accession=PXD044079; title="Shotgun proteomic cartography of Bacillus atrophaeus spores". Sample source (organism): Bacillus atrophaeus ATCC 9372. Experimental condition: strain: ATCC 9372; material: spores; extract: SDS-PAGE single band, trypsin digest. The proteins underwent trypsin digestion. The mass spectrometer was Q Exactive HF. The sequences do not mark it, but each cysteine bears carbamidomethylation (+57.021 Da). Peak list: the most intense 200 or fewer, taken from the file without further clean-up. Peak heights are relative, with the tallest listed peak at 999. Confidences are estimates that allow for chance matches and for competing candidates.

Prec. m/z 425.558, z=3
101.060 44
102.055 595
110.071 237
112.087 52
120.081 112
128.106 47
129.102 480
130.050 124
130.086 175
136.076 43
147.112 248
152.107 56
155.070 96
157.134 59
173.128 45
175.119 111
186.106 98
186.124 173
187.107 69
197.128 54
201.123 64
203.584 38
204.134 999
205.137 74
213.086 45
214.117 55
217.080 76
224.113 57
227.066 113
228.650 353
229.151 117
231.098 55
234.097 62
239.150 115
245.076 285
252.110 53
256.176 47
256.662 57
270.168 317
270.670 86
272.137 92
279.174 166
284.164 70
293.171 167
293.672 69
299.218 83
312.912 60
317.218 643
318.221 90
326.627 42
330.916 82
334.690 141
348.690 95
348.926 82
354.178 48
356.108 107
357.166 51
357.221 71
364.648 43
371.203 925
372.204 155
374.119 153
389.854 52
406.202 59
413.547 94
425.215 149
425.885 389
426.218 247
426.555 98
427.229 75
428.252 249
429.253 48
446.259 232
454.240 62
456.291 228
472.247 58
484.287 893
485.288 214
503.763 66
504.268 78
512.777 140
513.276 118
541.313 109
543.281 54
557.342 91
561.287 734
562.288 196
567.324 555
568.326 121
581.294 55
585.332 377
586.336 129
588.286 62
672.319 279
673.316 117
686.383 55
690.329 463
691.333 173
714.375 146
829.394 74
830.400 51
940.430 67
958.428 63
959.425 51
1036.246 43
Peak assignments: y2 (204.134), b3 (371.203), b4 (484.287), y5 (561.287), y3 (317.218), immonium E (102.055), b5-H2O (567.324), y1-H2O (129.102), y6 (690.329), b5 (585.332), ED internal (245.076), y6-H2O (672.319), y4-H2O (428.252), y1 (147.112), y4 (446.259), a4 (456.291), b4 isotope (485.288), y5 isotope (562.288), y1-NH3 (130.086), y6 isotope (691.333), y2-H2O (186.124), b5^2 (293.171), b3 isotope (372.204), EDE internal (374.119), b6 (714.375), b5 isotope (586.336), b5-H2O isotope (568.326), y6-H2O isotope (673.316), b2-NH3 (239.150), ED-H2O internal (227.066), b2-NH3^2 (120.081), EDE-H2O internal (356.108), b3^2 (186.106), b6-H2O^2 (348.690), RD internal (272.137), a5 (557.342), y3 isotope (318.221), ED-CO internal (217.080), y2 isotope (205.137), b5-H2O^2 (284.164), y2-NH3 (187.107), b5^2 isotope (293.672), b8-H2O (940.430), b7-H2O^2 (406.202), TE internal (231.098), a6 (686.383), y5-H2O (543.281), immonium R-NH3 (112.087), b3-NH3 (354.178), y4-H2O isotope (429.253), b2 (256.176), TE-H2O internal (213.086)
Sequence: VRDLTEDELGK
Match probability: 99%
Mods: none; Molecular formula: C53H91N15O21; Theoretical neutral mass: 1273.6514 Da; Matched intensity: 70%; Backbone bonds with an ion: 9 of 10; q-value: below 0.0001; Protein's organism: Bacillus atrophaeus